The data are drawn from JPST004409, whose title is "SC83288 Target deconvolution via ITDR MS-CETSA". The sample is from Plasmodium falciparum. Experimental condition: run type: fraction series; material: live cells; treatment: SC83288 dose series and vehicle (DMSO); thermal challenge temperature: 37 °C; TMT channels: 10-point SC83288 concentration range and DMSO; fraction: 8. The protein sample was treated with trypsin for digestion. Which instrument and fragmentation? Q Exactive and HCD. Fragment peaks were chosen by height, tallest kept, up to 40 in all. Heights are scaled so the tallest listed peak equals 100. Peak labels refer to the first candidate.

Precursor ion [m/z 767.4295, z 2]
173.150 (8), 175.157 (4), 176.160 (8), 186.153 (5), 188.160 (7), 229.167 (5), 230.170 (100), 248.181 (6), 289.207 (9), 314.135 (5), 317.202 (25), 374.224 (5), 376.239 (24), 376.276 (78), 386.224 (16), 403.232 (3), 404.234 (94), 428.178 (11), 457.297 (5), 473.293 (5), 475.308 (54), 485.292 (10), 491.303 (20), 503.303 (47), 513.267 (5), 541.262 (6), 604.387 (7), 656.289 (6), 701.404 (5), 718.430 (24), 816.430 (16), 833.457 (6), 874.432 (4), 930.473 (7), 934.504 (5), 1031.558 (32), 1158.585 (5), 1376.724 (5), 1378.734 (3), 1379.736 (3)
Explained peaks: intact tag at 230.17 | a1 at 289.21 | int PTN(+0.98) at 314.14 | b1 at 317.20 | a2 at 376.24 | y1 at 376.28 | b2-H2O at 386.22 | b2 at 404.23 | int PTN(+0.98)N at 428.18 | y2-H2O at 473.29 | a3 at 475.31 | b3-H2O at 485.29 | y2 at 491.30 | b3 at 503.30 | int PTN(+0.98)NI at 541.26 | y3 at 604.39 | int PTN(+0.98)NID at 656.29 | b5 at 701.40 | y4 at 718.43 | b6 at 816.43 | y5 at 833.46 | b7 at 930.47 | y6 at 934.50 | y7 at 1031.56 | b9 at 1158.59
Candidate: (+229.16)-SSVPTN(+0.98)NIDK(+229.16) (99%)
Modifications: a TMT 6/10/11-plex tag on the N-terminus, deamidation on N6 and a TMT 6/10/11-plex tag on K10 | Molecular formula: C60[13C]8H114N14[15N]2O23 | Precursor mass error: -0.5 ppm | Share of listed intensity explained: 89% | Bonds covered: 9 of 9 | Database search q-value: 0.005 | Protein's organism: Plasmodium falciparum | Neutral mass: 1532.844 Da | Order not fixed by the main ion series: none